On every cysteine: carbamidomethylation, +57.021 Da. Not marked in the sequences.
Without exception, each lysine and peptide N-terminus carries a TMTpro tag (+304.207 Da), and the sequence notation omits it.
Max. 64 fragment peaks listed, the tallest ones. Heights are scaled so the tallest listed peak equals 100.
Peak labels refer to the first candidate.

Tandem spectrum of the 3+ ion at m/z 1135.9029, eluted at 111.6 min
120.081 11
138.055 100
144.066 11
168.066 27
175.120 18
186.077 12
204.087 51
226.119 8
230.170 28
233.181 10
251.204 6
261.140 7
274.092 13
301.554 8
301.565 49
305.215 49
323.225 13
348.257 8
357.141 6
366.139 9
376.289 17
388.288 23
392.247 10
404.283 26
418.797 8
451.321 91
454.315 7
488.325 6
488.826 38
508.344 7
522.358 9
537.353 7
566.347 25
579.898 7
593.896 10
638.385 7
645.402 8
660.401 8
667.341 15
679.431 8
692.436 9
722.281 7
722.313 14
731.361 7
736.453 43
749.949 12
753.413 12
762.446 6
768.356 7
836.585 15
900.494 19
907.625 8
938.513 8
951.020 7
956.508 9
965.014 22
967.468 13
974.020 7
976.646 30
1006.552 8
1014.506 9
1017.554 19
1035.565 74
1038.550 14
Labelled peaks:
120.081	imm F
305.215	tag ion
357.141	internal PSDG
376.289	a1
404.283	b1
418.797	b2(2+)
451.321	y1
454.315	b3(2+)
488.826	b4-H3PO4(2+)
537.353	b5-H3PO4(2+)
566.347	y2
593.896	b6-H3PO4(2+)
679.431	y3
736.453	y4
836.585	b2
907.625	b3
938.513	y6
976.646	b4-H3PO4
1017.554	y7-H2O
1035.565	y7
Peptide call: VKAS[Phospho]PIT[Phospho]NDGEDEFVPSDGLDK
Probability correct: 90%
Alternative assignments: nothing close
Calculated mass: 3404.6612 Da; Error: +7.5 ppm; Share of listed intensity explained: 43%; Cleavages seen: 9 of 21; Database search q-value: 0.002

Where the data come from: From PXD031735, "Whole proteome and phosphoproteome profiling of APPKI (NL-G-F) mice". In terms of species, the sample is from Mus musculus. Experimental condition: material: brain. Protein cleavage by trypsin. Setup: Q Exactive HF, HCD.